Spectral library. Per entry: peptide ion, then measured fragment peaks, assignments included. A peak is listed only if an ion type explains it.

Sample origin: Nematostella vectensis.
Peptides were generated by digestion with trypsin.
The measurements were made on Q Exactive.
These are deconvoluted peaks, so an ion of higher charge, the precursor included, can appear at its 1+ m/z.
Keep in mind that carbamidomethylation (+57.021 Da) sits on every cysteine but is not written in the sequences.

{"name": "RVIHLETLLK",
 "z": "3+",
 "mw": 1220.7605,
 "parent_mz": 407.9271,
 "peaks": [[86.097, 999, "immonium L/I"], [110.072, 415, "immonium H"], [120.081, 121, "b2-NH3++"], [129.102, 442, "y1-H2O"], [130.086, 423, "y1-NH3"], [147.113, 390, "y1"], [215.139, 59, "internal-TL"], [260.196, 137, "y2"], [326.173, 73, "internal-LET-H2O"], [341.266, 86, "a3"], [344.181, 71, "internal-LET"], [369.261, 255, "b3"], [373.282, 53, "y3"], [474.330, 53, "y4"], [506.320, 681, "b4"], [603.371, 123, "y5"], [619.404, 127, "b5"], [716.455, 86, "y6"], [748.445, 471, "b6"], [831.483, 974, "b7-H2O"], [849.494, 742, "b7"], [934.582, 132, "a8"], [944.566, 105, "b8-H2O"], [962.575, 115, "b8"], [1221.768, 625, "p"]]}
Conf.: 0.99